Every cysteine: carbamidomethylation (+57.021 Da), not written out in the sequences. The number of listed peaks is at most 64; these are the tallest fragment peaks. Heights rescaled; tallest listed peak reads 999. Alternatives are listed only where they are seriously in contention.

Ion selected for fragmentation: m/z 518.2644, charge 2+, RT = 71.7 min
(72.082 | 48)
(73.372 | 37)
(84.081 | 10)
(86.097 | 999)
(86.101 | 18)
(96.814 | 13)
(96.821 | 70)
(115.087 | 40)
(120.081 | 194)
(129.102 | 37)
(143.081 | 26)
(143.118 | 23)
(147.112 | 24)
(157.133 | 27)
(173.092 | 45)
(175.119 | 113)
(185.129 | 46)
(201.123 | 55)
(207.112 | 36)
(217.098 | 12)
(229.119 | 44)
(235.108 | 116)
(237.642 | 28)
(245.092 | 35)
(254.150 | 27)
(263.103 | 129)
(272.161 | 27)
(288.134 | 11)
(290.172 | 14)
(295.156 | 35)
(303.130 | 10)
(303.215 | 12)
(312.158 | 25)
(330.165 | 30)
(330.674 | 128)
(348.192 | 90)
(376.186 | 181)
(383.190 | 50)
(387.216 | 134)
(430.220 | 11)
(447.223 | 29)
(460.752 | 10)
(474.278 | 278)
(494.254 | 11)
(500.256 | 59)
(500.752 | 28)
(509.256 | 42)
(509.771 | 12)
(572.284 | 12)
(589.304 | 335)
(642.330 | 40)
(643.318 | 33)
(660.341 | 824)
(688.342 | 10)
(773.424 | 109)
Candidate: S(fo)FIADGNKR
Confidence in the match: 50%
Next best: (fo)-SFIADGNKR, probability 40%
These differ only in where the modification sits.
Neutral mass: 1034.514 Da
Interpreted peaks, assuming the first: 84.081 imm K-NH3, 86.097 imm L/I, 120.081 imm F, 157.133 int. IA-CO, 175.119 y1, 185.129 int. IA, 235.108 a2, 237.642 y4²⁺, 245.092 b2-H2O, 263.103 b2, 295.156 y5²⁺, 303.215 y2, 330.674 y6²⁺, 348.192 a3, 376.186 b3, 387.216 y7²⁺, 447.223 b4, 460.752 y8²⁺, 474.278 y4, 509.256 p-H2O²⁺, 589.304 y5, 642.330 y6-H2O, 643.318 y6-NH3, 660.341 y6, 773.424 y7

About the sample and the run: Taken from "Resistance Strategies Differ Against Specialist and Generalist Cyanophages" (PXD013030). Conditions of this sample: organism: Synechococcus; treatment: cyanophage infection. Digestion: trypsin. The spectra come from Q Exactive, and fragmentation was by HCD.